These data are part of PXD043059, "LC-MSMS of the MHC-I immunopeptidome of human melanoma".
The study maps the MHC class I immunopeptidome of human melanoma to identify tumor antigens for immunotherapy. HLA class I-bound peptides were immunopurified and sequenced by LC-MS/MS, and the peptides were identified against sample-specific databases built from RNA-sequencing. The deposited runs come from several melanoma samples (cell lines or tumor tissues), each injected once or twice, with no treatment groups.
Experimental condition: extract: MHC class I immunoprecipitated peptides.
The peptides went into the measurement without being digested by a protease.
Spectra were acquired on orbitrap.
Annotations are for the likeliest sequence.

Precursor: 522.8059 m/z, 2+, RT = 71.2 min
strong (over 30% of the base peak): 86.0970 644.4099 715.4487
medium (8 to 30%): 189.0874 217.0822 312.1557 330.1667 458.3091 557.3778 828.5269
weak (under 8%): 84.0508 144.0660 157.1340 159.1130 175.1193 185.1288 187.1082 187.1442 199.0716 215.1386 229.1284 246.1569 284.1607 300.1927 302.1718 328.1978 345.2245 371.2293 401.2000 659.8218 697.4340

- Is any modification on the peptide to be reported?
  Negative.

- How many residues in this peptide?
  The peptide has 10 residues.

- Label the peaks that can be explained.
  175.1193: y1, 246.1569: y2, 345.2245: y3, 458.3091: y4, 557.3778: y5, 644.4099: y6, 715.4487: y7, 828.5269: y8, 217.0822: b2, 330.1667: b3, 401.2000: b4, 229.1284: y2-NH3, 328.1978: y3-NH3, 697.4340: y7-H2O, 199.0716: b2-H2O, 312.1557: b3-H2O, 189.0874: a2, 302.1718: a3, 157.1340: IA-CO internal, 159.1130: SV-CO internal, 185.1288: IA internal, 187.1082: SV internal, 187.1442: TI-CO internal, 215.1386: TI internal, 300.1927: SVL internal, 371.2293: IASV internal, 86.0970: imm L/I

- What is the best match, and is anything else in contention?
  DTIASVLVAR
Chance of being right: 99%

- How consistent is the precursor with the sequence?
  Referenced to the computed m/z of 522.8060, the error is -0.3 ppm.

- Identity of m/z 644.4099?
  The identity of the m/z 644.4099 peak is y6: the last 6 residues (SVLVAR), charge 1+.

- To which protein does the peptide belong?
  Sodium/potassium/calcium exchanger 5 (SLC24A5, Q71RS6), residues 383 to 392.